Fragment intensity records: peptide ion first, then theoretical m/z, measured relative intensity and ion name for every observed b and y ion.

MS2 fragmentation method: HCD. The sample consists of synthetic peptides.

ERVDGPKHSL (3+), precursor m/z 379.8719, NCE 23
(110.071, 77) "imm(H)"
(132.102, 137) "y1"
(219.134, 269) "y2"
(286.151, 21) "b2"
(291.174, 73) "y5++"
(319.685, 1000) "y6++"
(356.193, 28) "y3"
(377.198, 11) "y7++"
(385.219, 7) "b3"
(426.732, 22) "y8++"
(460.241, 372) "b8++"
(484.288, 37) "y4"
(500.246, 826) "b4"
(503.757, 662) "b9++"
(557.268, 71) "b5"
(581.341, 16) "y5"
(638.362, 18) "y6"
(782.416, 167) "b7"

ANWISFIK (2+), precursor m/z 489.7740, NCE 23
(147.113, 112) "y1"
(186.087, 466) "b2"
(260.197, 43) "y2"
(304.194, 3) "y5++"
(372.167, 217) "b3"
(397.234, 210) "y6++"
(407.265, 69) "y3"
(454.255, 148) "y7++"
(485.251, 46) "b4"
(494.297, 666) "y4"
(572.283, 9) "b5"
(607.381, 542) "y5"
(719.351, 8) "b6"
(793.461, 1000) "y6"
(832.435, 12) "b7"
(907.504, 45) "y7"

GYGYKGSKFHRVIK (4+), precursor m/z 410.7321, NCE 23
(147.113, 23) "y1"
(221.092, 43) "b2"
(260.197, 9) "y2"
(267.169, 3) "y6+++"
(278.114, 5) "b3"
(326.716, 7) "y5++"
(400.250, 14) "y6++"
(400.584, 30) "y10+++"
(454.938, 31) "y11+++"
(464.298, 4) "y7++"
(473.945, 1000) "y12+++"
(498.605, 60) "b13+++"
(507.814, 4) "y8++"
(528.300, 31) "y13+++"
(536.325, 57) "y9++"
(600.372, 45) "y10++"

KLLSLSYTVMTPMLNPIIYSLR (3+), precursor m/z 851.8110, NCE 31
(175.119, 73) "y1"
(242.186, 14) "b2"
(288.203, 21) "y2"
(355.270, 35) "b3"
(375.235, 74) "y3"
(431.263, 207) "y7++"
(442.302, 30) "b4"
(453.768, 30) "b8++"
(488.285, 47) "y8++"
(503.303, 18) "b9++"
(538.298, 217) "y4"
(555.386, 62) "b5"
(568.823, 12) "b10++"
(610.347, 73) "y10++"
(619.347, 93) "b11++"
(642.419, 34) "b6"
(651.382, 258) "y5"
(658.873, 401) "y11++"
(667.873, 68) "b12++"
(709.397, 48) "y12++"
(733.393, 12) "b13++"
(764.466, 89) "y6"
(805.482, 62) "b7"
(824.452, 13) "y14++"
(846.957, 17) "b15++"
(861.519, 1000) "y7"
(906.529, 162) "b8"
(975.562, 501) "y8"
(1005.598, 290) "b9"
(1088.646, 215) "y9"
(1136.638, 146) "b10"
(1219.687, 170) "y10"
(1237.686, 207) "b11"
(1316.740, 463) "y11"
(1417.787, 62) "y12"
(1465.779, 46) "b13"
(1548.828, 23) "y13"
(1578.863, 17) "b14"
(1692.906, 22) "b15"